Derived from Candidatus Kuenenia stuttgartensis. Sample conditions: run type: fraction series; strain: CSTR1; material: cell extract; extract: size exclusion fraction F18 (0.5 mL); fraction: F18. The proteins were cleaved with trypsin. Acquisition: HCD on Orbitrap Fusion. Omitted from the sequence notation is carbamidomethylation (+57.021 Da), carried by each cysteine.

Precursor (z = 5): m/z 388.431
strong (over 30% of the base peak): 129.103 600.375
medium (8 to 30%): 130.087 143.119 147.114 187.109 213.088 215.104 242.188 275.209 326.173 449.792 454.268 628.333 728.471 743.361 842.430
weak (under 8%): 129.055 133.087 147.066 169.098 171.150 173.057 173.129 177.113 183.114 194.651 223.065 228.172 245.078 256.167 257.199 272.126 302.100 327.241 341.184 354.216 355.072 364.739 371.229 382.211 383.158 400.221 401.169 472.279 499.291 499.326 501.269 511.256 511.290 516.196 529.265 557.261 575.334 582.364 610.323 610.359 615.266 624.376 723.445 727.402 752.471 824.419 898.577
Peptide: VKVGDEVDVVGIKPDIKK
Confidence: 0.99
Mods: none | Molecular formula: C87H152N22O27 | Intensity explained: 64% | Observed mass: 1937.119 Da
Assignments: [(147.114, "y1"), (275.209, "y2"), (194.651, "y3++"), (600.375, "y5"), (728.471, "y6"), (364.739, "y6++"), (898.577, "y8"), (449.792, "y8++"), (499.326, "y9++"), (228.172, "b2"), (327.241, "b3"), (499.291, "b5"), (628.333, "b6"), (727.402, "b7"), (842.430, "b8"), (129.103, "y1-H2O"), (130.087, "y1-NH3"), (257.199, "y2-H2O"), (582.364, "y5-H2O"), (610.323, "b6-H2O"), (824.419, "b8-H2O"), (256.167, "int VVG"), (272.126, "int VGD"), (302.100, "int GDE"), (326.173, "int PDI"), (341.184, "int KPD"), (400.221, "int KVGD"), (401.169, "int VGDE"), (454.268, "int IKPD")]